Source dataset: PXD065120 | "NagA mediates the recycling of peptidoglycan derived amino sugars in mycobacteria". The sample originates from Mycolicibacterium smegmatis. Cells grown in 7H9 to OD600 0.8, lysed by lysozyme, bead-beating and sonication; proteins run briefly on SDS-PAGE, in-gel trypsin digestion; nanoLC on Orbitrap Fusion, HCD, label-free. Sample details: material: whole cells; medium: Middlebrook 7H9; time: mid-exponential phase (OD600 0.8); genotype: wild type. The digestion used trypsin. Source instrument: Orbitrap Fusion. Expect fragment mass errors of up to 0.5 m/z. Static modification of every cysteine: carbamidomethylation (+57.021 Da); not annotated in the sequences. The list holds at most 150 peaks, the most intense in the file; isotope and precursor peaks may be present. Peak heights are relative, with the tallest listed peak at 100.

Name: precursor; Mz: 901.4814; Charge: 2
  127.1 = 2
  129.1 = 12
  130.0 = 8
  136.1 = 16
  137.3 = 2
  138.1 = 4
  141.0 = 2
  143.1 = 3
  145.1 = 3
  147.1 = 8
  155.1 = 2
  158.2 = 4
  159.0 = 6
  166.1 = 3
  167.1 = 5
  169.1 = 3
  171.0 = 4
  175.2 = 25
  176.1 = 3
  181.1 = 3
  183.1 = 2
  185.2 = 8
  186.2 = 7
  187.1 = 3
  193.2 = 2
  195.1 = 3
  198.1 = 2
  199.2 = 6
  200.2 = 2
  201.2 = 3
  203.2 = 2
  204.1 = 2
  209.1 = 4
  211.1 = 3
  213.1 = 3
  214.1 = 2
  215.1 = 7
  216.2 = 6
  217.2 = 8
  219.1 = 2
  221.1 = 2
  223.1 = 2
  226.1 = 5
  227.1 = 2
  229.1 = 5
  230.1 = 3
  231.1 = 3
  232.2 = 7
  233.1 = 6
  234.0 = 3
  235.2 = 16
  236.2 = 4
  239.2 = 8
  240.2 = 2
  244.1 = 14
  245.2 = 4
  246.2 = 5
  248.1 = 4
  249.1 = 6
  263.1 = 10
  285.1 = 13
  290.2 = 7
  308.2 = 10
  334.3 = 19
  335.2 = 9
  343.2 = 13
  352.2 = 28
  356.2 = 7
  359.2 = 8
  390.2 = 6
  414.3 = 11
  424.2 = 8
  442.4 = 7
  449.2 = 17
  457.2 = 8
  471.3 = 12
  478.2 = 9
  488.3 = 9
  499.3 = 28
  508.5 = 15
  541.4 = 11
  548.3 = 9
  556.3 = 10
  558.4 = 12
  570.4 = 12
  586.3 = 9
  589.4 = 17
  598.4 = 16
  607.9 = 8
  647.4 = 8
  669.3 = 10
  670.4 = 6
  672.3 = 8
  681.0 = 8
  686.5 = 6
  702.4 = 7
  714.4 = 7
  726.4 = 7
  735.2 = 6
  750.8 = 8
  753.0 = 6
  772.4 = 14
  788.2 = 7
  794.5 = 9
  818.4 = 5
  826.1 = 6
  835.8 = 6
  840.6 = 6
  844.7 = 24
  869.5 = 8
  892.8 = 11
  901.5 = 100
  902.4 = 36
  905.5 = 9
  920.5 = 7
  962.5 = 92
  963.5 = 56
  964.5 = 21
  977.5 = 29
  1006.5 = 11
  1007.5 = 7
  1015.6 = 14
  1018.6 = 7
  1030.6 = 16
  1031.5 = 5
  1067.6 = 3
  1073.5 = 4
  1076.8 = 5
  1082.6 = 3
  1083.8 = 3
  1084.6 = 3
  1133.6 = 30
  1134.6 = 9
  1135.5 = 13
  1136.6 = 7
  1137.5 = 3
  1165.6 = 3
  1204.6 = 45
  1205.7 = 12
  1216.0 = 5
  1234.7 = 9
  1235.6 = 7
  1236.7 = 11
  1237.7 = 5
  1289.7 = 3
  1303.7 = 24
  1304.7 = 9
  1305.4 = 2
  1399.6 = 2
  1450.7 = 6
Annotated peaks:
- y1, 175.2
- y2, 232.2
- y4, 390.2
- y10, 920.5
- y11, 977.5
- y13, 1133.6
- y14, 1204.6
- y15, 1303.7
- y16, 1450.7
- y17 2+, 794.5
- b3, 352.2
- b4, 499.3
- b5, 598.4
- b6, 669.3
- b7, 726.4
- y1-NH3, 158.2
- b3-H2O, 334.3
- a4, 471.3
- a5, 570.4
- precursor-H2O 2+, 892.8
- y13 M+1, 1134.6
- y14 M+1, 1205.7
- y15 M+1, 1304.7
ID: ITHFVAGVGTGGTITGTGR [99%]
PTMs: none; Calculated mass: 1800.9482 Da; Error: +0.0 ppm; Matched intensity: 25%; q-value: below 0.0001; From protein: Cystathionine beta-synthase (MSMEG_5270, A0R2X8); Position in protein: 173-191; Taxon: Mycolicibacterium smegmatis; Measured neutral mass: 1800.948 Da